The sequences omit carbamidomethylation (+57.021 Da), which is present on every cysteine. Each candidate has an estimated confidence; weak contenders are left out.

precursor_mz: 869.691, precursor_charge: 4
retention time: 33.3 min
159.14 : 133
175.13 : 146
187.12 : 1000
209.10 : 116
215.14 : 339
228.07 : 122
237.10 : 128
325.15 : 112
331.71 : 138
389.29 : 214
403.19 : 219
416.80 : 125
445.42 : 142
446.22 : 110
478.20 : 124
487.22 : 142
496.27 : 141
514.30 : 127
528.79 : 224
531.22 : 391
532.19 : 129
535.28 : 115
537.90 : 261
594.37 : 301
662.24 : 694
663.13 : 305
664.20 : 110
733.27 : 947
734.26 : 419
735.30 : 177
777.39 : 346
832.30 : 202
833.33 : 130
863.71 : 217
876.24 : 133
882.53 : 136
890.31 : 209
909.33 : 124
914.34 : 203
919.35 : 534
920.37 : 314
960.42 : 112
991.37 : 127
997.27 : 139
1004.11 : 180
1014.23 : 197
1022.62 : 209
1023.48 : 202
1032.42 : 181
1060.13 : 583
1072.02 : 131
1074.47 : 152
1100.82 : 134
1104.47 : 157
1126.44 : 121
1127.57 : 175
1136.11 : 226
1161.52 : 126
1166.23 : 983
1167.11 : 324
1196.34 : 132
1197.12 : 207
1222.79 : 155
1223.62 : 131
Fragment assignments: 175.13 is y1, 403.19 is y3, 531.22 is y4, 662.24 is y5, 331.71 is y5^2, 733.27 is y6, 832.30 is y7, 416.80 is y7^2, 919.35 is y8, 1032.42 is y9, 1072.02 is y19^2, 1136.11 is y20^2, 237.10 is b2, 478.20 is b5, 535.28 is b6, 325.15 is b7^2, 777.39 is b8, 389.29 is b8^2, 991.37 is b10, 496.27 is b10^2, 1060.13 is b20^2, 1166.23 is b22^2, 1222.79 is b23^2, 1074.47 is b11-H2O, 209.10 is a2, 532.19 is y4+i, 663.13 is y5+i, 734.26 is y6+i, 833.33 is y7+i, 920.37 is y8+i
Peptide call: HVGLAGNQLTTIESDLFAHNPDLLSVAMQNNR
Confidence: very strong
Also possible: n/a
Modified residues: none
Chemical formula: C149H239N45O49S
Theoretical neutral mass: 3474.7314 Da
Bond coverage: 18 of 31
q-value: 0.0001

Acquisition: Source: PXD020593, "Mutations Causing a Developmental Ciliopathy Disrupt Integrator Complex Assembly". Organisms in this study: Drosophila melanogaster and Homo sapiens. Sample conditions: strain: S2. The digesting enzyme was trypsin. The data come from Orbitrap Fusion. MS2 resolution: low (0.5 m/z tolerance).